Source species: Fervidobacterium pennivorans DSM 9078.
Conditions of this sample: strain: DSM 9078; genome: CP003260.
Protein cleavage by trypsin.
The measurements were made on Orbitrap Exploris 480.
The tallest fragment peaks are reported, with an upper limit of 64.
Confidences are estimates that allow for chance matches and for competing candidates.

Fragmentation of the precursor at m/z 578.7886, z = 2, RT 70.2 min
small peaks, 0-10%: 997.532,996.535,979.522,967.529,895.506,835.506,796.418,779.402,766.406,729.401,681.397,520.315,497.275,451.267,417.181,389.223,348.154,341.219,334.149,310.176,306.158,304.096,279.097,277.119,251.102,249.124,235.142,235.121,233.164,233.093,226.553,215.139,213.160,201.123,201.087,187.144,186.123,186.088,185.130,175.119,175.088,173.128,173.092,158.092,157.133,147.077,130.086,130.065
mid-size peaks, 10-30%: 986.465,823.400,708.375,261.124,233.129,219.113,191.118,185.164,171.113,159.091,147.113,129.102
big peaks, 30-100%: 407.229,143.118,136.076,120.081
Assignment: GIYDMGLPYK [secure]
Mods: none | Precursor mass error: -0.7 ppm | Intensity explained: 57% | Protein: ATPase (AAA+ superfamily) (Ferpe_0732, H9UBF9) | Location: 101-110 | Taxon: Fervidobacterium pennivorans | Precursor neutral mass: 1155.563 Da
Peaks accounted for:
  143.12 a2
  136.08 imm Y
  407.23 y3
  129.10 y1-H2O
  823.40 y7
  986.47 y8
  708.38 y6
  147.11 y1
  171.11 b2
  233.13 int PY-CO
  261.12 int PY
  279.10 int YD
  130.09 y1-NH3
  310.18 y2
  251.10 int YD-CO
  304.10 int DMG
  520.32 y4
  417.18 int DMGL